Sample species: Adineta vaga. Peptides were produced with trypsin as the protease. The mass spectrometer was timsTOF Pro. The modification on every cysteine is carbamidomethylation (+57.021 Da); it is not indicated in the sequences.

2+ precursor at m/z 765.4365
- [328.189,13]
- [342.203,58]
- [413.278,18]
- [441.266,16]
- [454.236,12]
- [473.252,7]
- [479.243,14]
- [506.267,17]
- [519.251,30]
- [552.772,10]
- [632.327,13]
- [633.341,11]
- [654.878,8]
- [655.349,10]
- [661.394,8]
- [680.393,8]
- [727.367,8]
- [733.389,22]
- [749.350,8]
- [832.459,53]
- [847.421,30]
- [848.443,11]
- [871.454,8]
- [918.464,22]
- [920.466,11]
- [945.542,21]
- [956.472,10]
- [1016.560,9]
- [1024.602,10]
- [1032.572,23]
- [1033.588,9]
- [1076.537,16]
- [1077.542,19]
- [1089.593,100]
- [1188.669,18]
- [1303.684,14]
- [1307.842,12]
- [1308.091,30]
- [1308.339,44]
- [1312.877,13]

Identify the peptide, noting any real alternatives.
ILDVGSIVNLMVEK (very high)

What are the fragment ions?
1089.593 y10, 342.203 b3, 832.459 y7, 1032.572 y9, 733.389 y6, 945.542 y8, 413.278 a4, 1188.669 y11, 506.267 y4, 441.266 b4, 1303.684 y12, 1024.602 b10, 680.393 b7-H2O
Looks chimeric with: QVLEDAAQTFLSAANTITNER, 3+, precursor 764.72. Ions: 519.251 y4, 847.421 y7, 918.464 y8, 956.472 b9, 1076.537 y10